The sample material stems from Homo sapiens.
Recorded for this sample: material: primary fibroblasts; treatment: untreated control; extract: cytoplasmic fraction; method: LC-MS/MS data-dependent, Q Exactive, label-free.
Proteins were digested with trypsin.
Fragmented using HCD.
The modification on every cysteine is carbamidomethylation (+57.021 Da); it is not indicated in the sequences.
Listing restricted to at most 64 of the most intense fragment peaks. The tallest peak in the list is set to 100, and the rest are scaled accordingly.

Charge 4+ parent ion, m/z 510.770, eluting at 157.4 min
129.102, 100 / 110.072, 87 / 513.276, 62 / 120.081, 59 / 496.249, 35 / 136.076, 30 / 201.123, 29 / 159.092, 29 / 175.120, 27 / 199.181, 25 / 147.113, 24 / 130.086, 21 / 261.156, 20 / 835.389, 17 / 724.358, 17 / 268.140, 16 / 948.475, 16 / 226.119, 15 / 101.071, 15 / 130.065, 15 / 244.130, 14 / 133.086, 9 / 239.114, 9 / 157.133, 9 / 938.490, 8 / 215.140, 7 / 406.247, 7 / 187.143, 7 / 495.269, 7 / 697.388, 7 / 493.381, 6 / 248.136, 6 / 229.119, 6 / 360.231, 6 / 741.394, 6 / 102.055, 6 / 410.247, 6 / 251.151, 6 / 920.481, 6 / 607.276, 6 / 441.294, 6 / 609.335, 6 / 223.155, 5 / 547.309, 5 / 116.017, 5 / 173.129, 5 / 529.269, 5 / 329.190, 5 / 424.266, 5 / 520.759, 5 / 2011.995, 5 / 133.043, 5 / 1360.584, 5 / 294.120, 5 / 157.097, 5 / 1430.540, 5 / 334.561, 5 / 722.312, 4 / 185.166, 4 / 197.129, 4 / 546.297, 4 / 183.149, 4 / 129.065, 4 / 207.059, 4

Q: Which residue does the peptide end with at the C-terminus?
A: K = lysine.

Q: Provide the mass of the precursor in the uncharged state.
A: Taking the proton mass 1.00728 off the m/z and then multiplying by 4 gives 2039.051 Da.

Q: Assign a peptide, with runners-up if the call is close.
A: QRLDIDLTHLIDSCVNK (confidence 0.99)

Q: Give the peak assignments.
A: {"101.071": "a1", "110.072": "immonium H", "129.102": "y1-H2O", "130.086": "y1-NH3", "133.043": "immonium C(cam)", "147.113": "y1", "187.143": "internal LT-CO", "197.129": "internal LT-H2O", "201.123": "internal LD-CO", "215.140": "internal LT", "223.155": "internal HL-CO", "229.119": "internal LD", "239.114": "internal TH", "244.130": "y2-NH3", "248.136": "b4-H2O 2+", "251.151": "internal HL", "261.156": "y2", "268.140": "b2-NH3", "360.231": "y3", "495.269": "b4-H2O", "496.249": "b4-NH3", "513.276": "b4", "607.276": "y5", "609.335": "b5-NH3", "722.312": "y6", "724.358": "b6-NH3", "741.394": "b6", "835.389": "y7", "938.490": "b8-NH3", "948.475": "y8"}

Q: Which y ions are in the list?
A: y1, y2, y3, y5, y6, y7 and y8.

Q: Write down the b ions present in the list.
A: b4 and b6.

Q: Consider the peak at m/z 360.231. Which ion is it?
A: Ion: y3. m/z: 360.231. Corresponds to the last 3 residues (VNK), charge 1+.

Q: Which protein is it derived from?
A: Protein diaphanous homolog 2 (DIAPH2, O60879), residues 471 to 487.